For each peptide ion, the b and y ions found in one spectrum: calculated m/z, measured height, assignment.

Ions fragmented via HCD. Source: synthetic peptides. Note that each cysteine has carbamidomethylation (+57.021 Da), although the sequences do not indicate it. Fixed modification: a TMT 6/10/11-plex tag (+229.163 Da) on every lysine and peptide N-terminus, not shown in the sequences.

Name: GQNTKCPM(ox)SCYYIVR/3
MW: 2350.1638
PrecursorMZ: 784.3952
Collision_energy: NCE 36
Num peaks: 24
175.12 999 y1
274.19 113 y2
287.19 132 b1
415.25 151 b2
494.30 584 b5²⁺
529.29 170 b3
550.33 94 y4
574.32 848 b6²⁺
622.84 57 b7²⁺
630.34 113 b4
696.36 57 b8²⁺
713.40 132 y5
739.88 57 b9²⁺
819.89 94 b10²⁺
861.42 57 y11²⁺
873.43 226 y6
901.43 189 b11²⁺
960.46 339 y7
968.97 94 y13²⁺
982.96 170 b12²⁺
1039.50 75 b13²⁺
1089.03 94 b14²⁺
1147.63 57 b6
1204.55 94 y9

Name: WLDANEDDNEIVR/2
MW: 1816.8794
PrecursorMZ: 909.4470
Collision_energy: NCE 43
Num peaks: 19
175.12 999 y1
274.19 170 y2
387.27 250 y3
416.25 619 b1
516.31 60 y4
529.33 220 b2
630.36 430 y5
644.36 819 b3
715.40 200 b4
745.38 170 y6
829.44 170 b5
860.41 30 y7
958.48 50 b6
1073.51 50 b7
1174.53 80 y10
1188.54 70 b8
1289.56 20 y11
1302.58 10 b9
1402.64 20 y12

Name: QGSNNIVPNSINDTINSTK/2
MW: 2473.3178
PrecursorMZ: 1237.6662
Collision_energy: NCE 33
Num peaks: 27
358.23 210 b1
376.28 250 y1
415.25 70 b2
477.32 150 y2
502.28 90 b3
564.36 210 y3
616.33 160 b4
678.40 340 y4
730.37 749 b5
766.91 10 y12²⁺
791.48 120 y5
843.45 939 b6
892.53 300 y6
942.52 999 b7
1007.56 90 y7
1121.60 160 y8
1153.62 40 b9
1234.68 50 y9
1240.65 40 b10
1321.72 70 y10
1353.73 30 b11
1435.76 30 y11
1467.78 10 b12
1532.81 529 y12
1582.80 30 b13
1631.88 80 y13
1683.85 10 b14

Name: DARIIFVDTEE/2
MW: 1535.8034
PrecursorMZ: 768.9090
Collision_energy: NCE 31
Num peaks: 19
148.06 40 y1
277.10 40 y2
345.20 200 b1
378.15 30 y3
399.76 60 b5²⁺
473.29 120 b6²⁺
493.18 20 y4
522.82 120 b7²⁺
572.34 20 b3
580.34 999 b8²⁺
592.25 20 y5
630.86 120 b9²⁺
685.42 10 b4
695.38 310 b10²⁺
798.50 30 b5
945.57 20 b6
1044.64 20 b7
1159.67 20 b8
1192.62 40 y10

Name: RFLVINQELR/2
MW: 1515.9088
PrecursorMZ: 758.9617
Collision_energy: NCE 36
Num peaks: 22
175.12 901 y1
288.20 999 y2
386.27 295 b1
417.25 33 y3
429.79 16 b5²⁺
486.81 33 b6²⁺
533.34 49 b2
545.30 49 y4
550.84 82 b7²⁺
615.36 164 b8²⁺
646.42 33 b3
659.35 82 y5
745.49 98 b4
772.43 49 y6
858.58 33 b5
871.50 82 y7
972.62 82 b6
984.58 82 y8
1100.68 49 b7
1131.65 180 y9
1229.72 180 b8
1342.80 147 b9